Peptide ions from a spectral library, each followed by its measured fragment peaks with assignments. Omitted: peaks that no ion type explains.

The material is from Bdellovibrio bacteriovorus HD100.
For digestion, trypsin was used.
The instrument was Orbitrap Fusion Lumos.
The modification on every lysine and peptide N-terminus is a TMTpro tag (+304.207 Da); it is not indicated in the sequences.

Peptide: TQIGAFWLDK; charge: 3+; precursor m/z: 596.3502
120.081 (48%)(immonium F) 159.091 (79%)(immonium W) 305.213 (11%)(intact tag) 306.160 (8%)(int. FW-CO) 334.155 (8%)(int. FW)
406.263 (16%)(b1) 451.320 (58%)(y1) 534.321 (60%)(b2) 566.346 (100%)(y2) 619.408 (6%)(a3)
647.404 (19%)(b3) 661.423 (3%)(y3-H2O) 679.430 (58%)(y3) 704.426 (49%)(b4) 747.472 (17%)(a5)
775.462 (92%)(b5) 865.509 (15%)(y4) 894.539 (11%)(a6) 922.530 (46%)(b6) 1108.606 (4%)(b7)
ID confidence: confident

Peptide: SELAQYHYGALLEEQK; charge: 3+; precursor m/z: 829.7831
110.071 (71%)(immonium H) 200.103 (5%)(int. AQ) 273.134 (14%)(int. YH-CO) 292.129 (6%)(int. QY) 301.129 (13%)(int. YH)
305.214 (13%)(intact tag) 392.246 (7%)(b1) 429.188 (4%)(int. QYH) 451.319 (50%)(y1) 521.290 (23%)(b2)
562.354 (9%)(y2-NH3) 567.298 (44%)(b7^2) 567.800 (60%)(b7^2 iso1) 579.379 (29%)(y2) 634.372 (41%)(b3)
648.828 (19%)(b8^2) 649.331 (29%)(b8^2 iso1) 677.341 (52%)(b9^2) 677.842 (67%)(b9^2 iso1) 705.410 (47%)(b4)
708.420 (28%)(y3) 712.860 (50%)(b10^2) 769.403 (18%)(b11^2) 805.473 (10%)(a5) 833.468 (100%)(b5)
837.462 (46%)(y4) 950.547 (32%)(y5) 968.539 (13%)(a6) 996.531 (78%)(b6) 1063.634 (14%)(y6)
1064.633 (15%)(y6 iso1) 1191.688 (28%)(y8) 1192.691 (33%)(y8 iso1) 1354.755 (12%)(y9) 1491.808 (4%)(y10)
1492.814 (4%)(y10 iso1)
ID confidence: confident

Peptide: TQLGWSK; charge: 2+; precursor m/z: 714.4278
305.214 (28%)(intact tag) 378.267 (10%)(a1) 406.262 (55%)(b1) 451.320 (45%)(y1) 506.325 (14%)(a2)
516.310 (10%)(b2-H2O) 534.320 (79%)(b2) 538.352 (80%)(y2) 619.409 (21%)(a3) 647.404 (68%)(b3)
704.425 (55%)(b4) 705.918 (13%)(precursor-NH3^2) 724.430 (36%)(y3) 781.452 (100%)(y4) 862.512 (31%)(a5)
890.504 (45%)(b5) 894.536 (44%)(y5) 949.540 (5%)(a6) 977.537 (25%)(b6) 1004.583 (5%)(y6-H2O)
1005.570 (12%)(y6-NH3) 1022.595 (24%)(y6)
ID confidence: confident